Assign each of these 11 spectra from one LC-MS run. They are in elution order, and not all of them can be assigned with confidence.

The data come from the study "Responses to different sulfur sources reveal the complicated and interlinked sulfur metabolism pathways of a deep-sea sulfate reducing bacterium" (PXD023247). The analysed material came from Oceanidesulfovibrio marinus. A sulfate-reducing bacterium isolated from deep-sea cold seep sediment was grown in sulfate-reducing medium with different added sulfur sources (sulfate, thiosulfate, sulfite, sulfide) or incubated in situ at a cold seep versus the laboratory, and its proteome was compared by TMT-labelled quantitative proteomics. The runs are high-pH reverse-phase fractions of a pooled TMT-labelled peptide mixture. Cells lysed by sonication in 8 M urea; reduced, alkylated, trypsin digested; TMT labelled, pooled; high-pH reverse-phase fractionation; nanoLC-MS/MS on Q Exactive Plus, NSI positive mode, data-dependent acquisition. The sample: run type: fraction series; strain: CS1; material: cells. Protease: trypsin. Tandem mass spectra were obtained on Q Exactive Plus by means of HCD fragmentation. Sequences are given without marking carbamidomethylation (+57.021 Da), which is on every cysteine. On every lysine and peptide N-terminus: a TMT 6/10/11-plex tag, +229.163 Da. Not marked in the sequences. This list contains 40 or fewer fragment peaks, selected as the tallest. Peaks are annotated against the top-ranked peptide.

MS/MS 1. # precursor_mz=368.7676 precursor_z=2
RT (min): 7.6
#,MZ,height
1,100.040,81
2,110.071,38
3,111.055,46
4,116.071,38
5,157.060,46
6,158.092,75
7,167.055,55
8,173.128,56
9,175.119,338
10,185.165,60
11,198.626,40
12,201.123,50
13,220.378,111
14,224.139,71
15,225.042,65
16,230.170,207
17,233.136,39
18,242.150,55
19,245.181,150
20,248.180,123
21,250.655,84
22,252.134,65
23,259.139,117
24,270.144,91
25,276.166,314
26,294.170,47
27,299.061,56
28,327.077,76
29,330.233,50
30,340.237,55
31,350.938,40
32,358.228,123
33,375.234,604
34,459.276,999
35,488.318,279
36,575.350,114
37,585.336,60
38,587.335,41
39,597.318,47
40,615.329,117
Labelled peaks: -
Possible sequences: no peptide assigned

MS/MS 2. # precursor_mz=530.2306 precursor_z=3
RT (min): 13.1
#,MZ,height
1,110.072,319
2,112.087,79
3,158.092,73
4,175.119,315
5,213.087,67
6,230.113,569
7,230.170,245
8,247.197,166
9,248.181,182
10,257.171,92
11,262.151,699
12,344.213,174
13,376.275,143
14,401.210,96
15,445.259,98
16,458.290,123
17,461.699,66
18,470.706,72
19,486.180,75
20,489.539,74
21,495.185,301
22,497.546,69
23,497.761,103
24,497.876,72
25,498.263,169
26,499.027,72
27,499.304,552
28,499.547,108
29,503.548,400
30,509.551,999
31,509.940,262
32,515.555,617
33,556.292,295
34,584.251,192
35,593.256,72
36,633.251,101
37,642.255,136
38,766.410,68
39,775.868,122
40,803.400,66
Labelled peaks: -
Possible sequences: no reliable match

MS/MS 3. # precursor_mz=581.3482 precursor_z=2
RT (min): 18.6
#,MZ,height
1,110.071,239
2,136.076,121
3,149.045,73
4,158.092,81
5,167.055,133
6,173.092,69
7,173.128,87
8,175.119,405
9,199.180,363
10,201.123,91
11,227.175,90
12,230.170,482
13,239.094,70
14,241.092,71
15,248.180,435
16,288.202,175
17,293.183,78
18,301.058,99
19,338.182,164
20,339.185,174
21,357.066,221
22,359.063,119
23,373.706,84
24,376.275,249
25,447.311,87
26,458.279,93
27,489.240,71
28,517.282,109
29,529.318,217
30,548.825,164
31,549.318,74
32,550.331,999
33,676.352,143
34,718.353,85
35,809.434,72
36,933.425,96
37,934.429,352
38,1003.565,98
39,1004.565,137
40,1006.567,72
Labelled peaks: -
Possible sequences: no peptide assigned

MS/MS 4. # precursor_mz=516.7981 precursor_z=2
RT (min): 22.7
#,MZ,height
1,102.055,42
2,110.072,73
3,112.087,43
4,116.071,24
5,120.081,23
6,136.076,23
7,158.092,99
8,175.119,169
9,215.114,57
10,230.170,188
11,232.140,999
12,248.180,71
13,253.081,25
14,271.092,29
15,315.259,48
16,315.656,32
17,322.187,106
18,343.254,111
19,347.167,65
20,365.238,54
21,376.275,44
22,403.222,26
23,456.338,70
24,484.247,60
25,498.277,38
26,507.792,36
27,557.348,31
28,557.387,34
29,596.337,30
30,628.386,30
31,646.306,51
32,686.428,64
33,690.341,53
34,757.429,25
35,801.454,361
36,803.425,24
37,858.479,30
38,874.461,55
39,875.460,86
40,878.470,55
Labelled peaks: 102.055: immonium E | 112.087: immonium R-NH3 | 158.092: y1-NH3 | 175.119: y1 | 215.114: y2-NH3 | 230.170: tag ion | 232.140: y2 | 315.259: a1 | 343.254: b1 | 347.167: y3 | 456.338: b2 | 507.792: parent-H2O 2+ | 557.387: b3 | 686.428: b4 | 690.341: y6 | 801.454: b5 | 858.479: b6
Possible sequences:
  LLTEDGR | 0.85

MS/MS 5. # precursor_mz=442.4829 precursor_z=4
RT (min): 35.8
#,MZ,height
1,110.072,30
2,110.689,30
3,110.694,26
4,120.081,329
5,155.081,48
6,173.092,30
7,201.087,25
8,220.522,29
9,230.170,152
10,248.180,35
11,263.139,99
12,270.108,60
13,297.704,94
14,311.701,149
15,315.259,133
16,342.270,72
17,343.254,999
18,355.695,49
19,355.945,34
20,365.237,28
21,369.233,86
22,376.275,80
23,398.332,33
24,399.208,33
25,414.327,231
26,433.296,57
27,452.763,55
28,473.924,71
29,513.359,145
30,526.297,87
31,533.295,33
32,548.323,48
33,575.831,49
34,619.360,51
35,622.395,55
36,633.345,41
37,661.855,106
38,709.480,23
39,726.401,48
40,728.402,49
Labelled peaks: -
Possible sequences: unknown

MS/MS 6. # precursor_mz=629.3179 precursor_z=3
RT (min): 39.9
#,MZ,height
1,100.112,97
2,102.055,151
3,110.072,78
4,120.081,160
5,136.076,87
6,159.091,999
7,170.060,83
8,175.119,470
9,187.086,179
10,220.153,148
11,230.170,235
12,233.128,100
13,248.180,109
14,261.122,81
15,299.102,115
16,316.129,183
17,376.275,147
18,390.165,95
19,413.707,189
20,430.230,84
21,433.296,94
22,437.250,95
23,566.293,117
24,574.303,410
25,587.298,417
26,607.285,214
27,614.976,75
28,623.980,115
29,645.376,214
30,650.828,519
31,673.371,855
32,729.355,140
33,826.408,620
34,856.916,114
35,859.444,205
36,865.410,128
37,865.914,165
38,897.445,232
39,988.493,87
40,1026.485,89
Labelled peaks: -
Possible sequences: no confident match

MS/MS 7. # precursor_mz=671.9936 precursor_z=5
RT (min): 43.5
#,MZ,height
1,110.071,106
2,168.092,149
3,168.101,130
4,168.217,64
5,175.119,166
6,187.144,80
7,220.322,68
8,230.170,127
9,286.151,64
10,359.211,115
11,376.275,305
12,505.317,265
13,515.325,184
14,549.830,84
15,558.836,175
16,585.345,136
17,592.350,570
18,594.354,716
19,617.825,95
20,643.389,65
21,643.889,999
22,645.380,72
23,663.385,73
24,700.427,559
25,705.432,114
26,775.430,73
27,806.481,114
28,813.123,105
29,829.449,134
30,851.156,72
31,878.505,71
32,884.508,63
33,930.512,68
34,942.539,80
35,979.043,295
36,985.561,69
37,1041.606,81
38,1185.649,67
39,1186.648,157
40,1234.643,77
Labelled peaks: 230.170: tag ion | 376.275: y1 | 505.317: y2 | 515.325: b5 2+ | 549.830: b6-H2O 2+ | 558.836: b6 2+ | 585.345: b7-H2O 2+ | 592.350: y3 | 594.354: b7 2+ | 643.889: b8 2+ | 700.427: b9 2+ | 705.432: y4 | 775.430: b17 3+ | 806.481: y5 | 813.123: b18 3+ | 884.508: b20 3+ | 930.512: y14 2+ | 979.043: y15 2+
Possible sequences:
  KDEVVSAVIPSEETRPQILTISEK | 0.99
Likely also present: EIIDELVQR, 2+, precursor 672.39. Ions: 175.119: y1 | 829.449: b5 | 942.539: b6 | 985.561: y8 | 1041.606: b7

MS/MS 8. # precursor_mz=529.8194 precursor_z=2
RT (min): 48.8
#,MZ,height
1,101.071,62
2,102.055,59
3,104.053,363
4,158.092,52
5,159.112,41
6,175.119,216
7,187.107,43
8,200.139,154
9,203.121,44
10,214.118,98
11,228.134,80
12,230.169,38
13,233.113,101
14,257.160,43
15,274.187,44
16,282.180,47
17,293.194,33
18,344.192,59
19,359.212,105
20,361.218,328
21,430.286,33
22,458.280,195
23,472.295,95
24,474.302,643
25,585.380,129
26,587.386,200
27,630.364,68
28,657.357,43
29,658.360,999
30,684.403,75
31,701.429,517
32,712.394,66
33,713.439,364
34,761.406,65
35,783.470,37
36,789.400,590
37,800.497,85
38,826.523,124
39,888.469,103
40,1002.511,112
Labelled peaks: 101.071: immonium Q | 102.055: immonium E | 230.169: tag ion | 233.113: y2 | 359.212: b1 | 472.295: b2 | 585.380: b3 | 713.439: b4 | 826.523: b5
Possible sequences:
  ELLQIVD | 0.50

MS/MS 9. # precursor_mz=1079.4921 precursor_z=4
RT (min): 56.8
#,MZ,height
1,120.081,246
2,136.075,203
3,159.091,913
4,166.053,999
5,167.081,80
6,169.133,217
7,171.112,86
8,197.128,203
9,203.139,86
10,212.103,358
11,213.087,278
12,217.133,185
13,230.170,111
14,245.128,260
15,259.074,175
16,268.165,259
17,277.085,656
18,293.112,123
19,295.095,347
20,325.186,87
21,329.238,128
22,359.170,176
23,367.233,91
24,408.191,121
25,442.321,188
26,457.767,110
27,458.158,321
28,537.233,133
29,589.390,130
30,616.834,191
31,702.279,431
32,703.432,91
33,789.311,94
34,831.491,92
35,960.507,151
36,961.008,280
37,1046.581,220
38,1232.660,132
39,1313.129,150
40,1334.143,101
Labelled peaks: 120.081: immonium F | 136.075: immonium Y | 159.091: immonium W | 166.053: y1 | 169.133: PV-CO internal | 171.112: IG internal | 197.128: PV internal | 212.103: PN internal | 217.133: PF-CO internal | 230.170: tag ion | 245.128: PF internal | 277.085: y2-H2O | 293.112: YE internal | 295.095: y2 | 325.186: PVQ internal | 329.238: b1 | 359.170: PNF internal | 408.191: PFY internal | 442.321: b2 | 458.158: y3 | 537.233: PFYE internal | 589.390: b3 | 702.279: y5 | 703.432: b4 | 789.311: y6 | 831.491: b5 | 1046.581: b7 | 1232.660: b8 | 1313.129: b21 2+
Possible sequences:
  VLFNQTNWPVQAGHPCIGCSEPNFWDQNSPFYEM(ox) | 0.90

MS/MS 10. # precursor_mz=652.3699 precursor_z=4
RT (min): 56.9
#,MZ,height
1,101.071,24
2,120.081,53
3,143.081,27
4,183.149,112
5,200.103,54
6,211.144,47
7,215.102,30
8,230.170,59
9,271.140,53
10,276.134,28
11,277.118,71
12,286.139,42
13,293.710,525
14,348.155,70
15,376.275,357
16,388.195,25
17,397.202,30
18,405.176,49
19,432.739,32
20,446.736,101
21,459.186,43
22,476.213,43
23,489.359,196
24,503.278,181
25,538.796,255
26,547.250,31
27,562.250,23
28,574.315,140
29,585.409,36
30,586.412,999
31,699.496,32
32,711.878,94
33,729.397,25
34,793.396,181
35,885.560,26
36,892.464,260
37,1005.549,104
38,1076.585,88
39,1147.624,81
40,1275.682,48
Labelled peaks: 101.071: immonium Q | 120.081: immonium F | 143.081: AA internal | 183.149: IP-CO internal | 200.103: AQ internal | 211.144: IP internal | 215.102: DV internal | 230.170: tag ion | 271.140: AAQ internal | 276.134: QF internal | 277.118: FE internal | 286.139: AVD internal | 293.710: y3 2+ | 348.155: FEA internal | 376.275: y1 | 405.176: QFE internal | 476.213: AQFE internal | 489.359: y2 | 586.412: y3 | 699.496: y4 | 729.397: b5-CH4SO | 793.396: b5 | 885.560: y6 | 892.464: b6 | 1005.549: b7 | 1076.585: b8 | 1147.624: b9 | 1275.682: b10
Possible sequences:
  IM(ox)TSDVLAAQFEAVDAIPLK | 0.99

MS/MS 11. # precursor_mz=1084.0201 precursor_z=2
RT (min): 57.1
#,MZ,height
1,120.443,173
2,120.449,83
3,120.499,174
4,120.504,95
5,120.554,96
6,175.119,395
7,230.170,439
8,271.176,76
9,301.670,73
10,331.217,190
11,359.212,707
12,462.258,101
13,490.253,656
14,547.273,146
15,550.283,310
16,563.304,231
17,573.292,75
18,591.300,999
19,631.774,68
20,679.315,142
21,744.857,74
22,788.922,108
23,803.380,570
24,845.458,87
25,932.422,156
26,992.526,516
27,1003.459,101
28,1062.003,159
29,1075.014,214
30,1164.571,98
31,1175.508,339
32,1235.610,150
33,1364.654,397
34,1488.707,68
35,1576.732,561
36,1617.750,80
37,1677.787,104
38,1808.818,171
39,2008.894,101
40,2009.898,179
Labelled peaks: 175.119: y1 | 230.170: tag ion | 271.176: y2-NH3 | 331.217: a1 | 359.212: b1 | 462.258: a2 | 490.253: b2 | 550.283: y4 | 563.304: a3 | 573.292: b3-H2O | 591.300: b3 | 803.380: b5 | 932.422: b6 | 992.526: y8 | 1003.459: b7 | 1075.014: parent-H2O 2+ | 1164.571: y10 | 1175.508: b9 | 1235.610: y11 | 1364.654: y12 | 1488.707: b12 | 1576.732: y14 | 1617.750: b13 | 1677.787: y15 | 1808.818: y16
Possible sequences:
  EMTPDEAGDSLLEMMLR | 0.99